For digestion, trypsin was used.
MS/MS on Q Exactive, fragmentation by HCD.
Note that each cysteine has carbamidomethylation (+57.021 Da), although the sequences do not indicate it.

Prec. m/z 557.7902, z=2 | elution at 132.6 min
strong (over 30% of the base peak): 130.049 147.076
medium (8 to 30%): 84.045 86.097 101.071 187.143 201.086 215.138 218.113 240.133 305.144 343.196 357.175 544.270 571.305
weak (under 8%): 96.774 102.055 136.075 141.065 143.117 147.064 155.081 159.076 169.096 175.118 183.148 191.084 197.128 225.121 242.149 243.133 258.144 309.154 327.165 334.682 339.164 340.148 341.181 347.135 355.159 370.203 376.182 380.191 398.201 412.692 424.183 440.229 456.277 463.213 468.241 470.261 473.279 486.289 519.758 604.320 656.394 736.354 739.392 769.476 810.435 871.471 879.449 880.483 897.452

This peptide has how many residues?
Residues: 11.

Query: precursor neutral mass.
Result 1113.566 Da; calc: (m/z − 1.00728) × 2.

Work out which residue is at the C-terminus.
Q, that is, glutamine.

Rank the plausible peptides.
TLQLDPAASAQ
Confidence in the match: 99%

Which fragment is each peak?
y1 = 147.076, y1-NH3 = 130.049, a2 = 187.143, y2 = 218.113, imm. Q = 101.071, imm. L/I = 86.097, b2 = 215.138, y6 = 544.270, imm. Q-NH3 = 84.045, b3 = 343.196, internal QLD = 357.175, b5 = 571.305, internal PAA = 240.133, y2-NH3 = 201.086, y3 = 305.144, b8 = 810.435, internal LQ = 242.149, internal PAAS = 327.165, b7 = 739.392, internal PAASA = 398.201, internal PA = 169.096, b9-H2O = 879.449, y4 = 376.182, b2-H2O = 197.128, b4 = 456.277, internal AS = 159.076, internal DPAA = 355.159, internal AS-H2O = 141.065, internal LQLD = 470.261

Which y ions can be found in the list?
y1, y2, y3, y4 and y6.